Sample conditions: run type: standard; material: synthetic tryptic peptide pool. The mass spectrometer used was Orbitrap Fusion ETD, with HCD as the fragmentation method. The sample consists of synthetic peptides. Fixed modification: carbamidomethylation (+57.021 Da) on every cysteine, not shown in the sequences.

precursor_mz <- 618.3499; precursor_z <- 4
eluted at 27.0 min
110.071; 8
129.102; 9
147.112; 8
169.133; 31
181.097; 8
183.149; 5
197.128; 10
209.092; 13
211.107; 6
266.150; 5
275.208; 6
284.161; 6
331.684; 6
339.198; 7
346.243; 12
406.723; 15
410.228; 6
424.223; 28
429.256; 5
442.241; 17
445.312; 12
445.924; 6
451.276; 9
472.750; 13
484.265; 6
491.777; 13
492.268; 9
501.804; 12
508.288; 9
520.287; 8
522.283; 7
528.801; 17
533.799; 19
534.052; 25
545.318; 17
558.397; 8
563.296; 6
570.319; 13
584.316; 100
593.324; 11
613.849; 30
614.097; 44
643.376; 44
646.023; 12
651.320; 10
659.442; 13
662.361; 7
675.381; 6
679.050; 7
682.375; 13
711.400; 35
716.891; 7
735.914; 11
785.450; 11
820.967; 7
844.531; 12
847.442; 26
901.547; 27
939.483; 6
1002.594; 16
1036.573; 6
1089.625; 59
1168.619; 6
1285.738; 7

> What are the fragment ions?
147.112: y1, 275.208: y2, 346.243: y3, 445.312: y4, 558.397: y5, 659.442: y6, 844.531: y8, 901.547: y9, 451.276: y9^2, 1002.594: y10, 501.804: y10^2, 1089.625: y11, 545.318: y11^2, 1285.738: y13, 643.376: y13^2, 429.256: y13^3, 735.914: y15^2, 820.967: y17^2, 646.023: y20^3, 679.050: y21^3, 711.400: y22^3, 533.799: y22^4, 339.198: b3, 593.324: b12^2, 129.102: y1-H2O, 209.092: b2-NH3, 675.381: b7-H2O, 406.723: b8-H2O^2, 442.241: b9-H2O^2, 491.777: b10-H2O^2, 492.268: b10-NH3^2, 520.287: b11-H2O^2, 1168.619: b12-NH3, 584.316: b12-H2O^2, 682.375: b14-H2O^2, 613.849: precursor-H2O^4, 614.097: precursor-NH3^4, 169.133: internal PV-CO, 197.128: internal PV, 266.150: internal PVS-H2O, 284.161: internal PVS, 563.296: internal PVASHA, 110.071: Imm-H, 534.052: y22^4 isotope

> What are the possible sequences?
QPIPVASHAVGQPVSTGGQTLVAKK
Confidence: 99%
Other possibilities: none in contention